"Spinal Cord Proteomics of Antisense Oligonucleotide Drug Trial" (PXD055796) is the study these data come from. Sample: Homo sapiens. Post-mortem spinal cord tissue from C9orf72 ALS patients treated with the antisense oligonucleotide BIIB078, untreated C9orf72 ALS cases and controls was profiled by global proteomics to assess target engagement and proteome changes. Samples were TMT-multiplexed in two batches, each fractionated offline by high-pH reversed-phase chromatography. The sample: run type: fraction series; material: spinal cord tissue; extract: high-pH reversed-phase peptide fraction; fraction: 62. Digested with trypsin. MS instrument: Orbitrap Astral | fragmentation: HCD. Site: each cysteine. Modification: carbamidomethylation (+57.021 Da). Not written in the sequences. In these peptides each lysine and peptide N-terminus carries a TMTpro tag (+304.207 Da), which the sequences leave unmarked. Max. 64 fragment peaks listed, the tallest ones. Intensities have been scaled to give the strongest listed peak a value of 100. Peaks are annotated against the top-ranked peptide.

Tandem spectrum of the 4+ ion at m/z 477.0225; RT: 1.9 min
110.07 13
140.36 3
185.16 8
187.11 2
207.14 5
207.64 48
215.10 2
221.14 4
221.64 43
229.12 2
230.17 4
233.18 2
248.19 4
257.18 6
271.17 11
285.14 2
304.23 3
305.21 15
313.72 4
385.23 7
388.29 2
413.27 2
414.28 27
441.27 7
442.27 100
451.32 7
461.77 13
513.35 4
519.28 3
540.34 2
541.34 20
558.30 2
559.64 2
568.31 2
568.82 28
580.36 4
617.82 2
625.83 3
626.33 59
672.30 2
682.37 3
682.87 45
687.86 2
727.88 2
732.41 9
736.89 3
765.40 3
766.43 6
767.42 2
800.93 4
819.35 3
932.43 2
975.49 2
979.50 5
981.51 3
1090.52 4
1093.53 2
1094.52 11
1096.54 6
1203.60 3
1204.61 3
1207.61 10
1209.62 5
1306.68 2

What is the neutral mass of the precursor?
1904.061 Da, which is the difference m/z − 1.00728 multiplied by 4.

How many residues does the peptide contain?
The peptide is 11 residues long.

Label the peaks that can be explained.
m/z 451.32: y1 +K
m/z 580.36: y2 +E
m/z 766.43: y4 +GE
m/z 461.77: y5^2+ +R
m/z 519.28: y6^2+ +D
m/z 568.82: y7^2+ +V
m/z 626.33: y8^2+ +D
m/z 682.87: y9^2+ +I
m/z 732.41: y10^2+ +V
m/z 442.27: b1 +H
m/z 221.64: b1^2+
m/z 541.34: b2 +V
m/z 271.17: b2^2+
m/z 385.23: b4^2+ +ID
m/z 727.88: b10^2+
m/z 617.82: y8-NH3^2+
m/z 414.28: a1
m/z 513.35: a2
m/z 187.11: internal DV-CO
m/z 215.10: internal DV
m/z 229.12: internal ID
m/z 110.07: imm H
m/z 305.21: intact tag

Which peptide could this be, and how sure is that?
HVIDVDRGEEK, 99%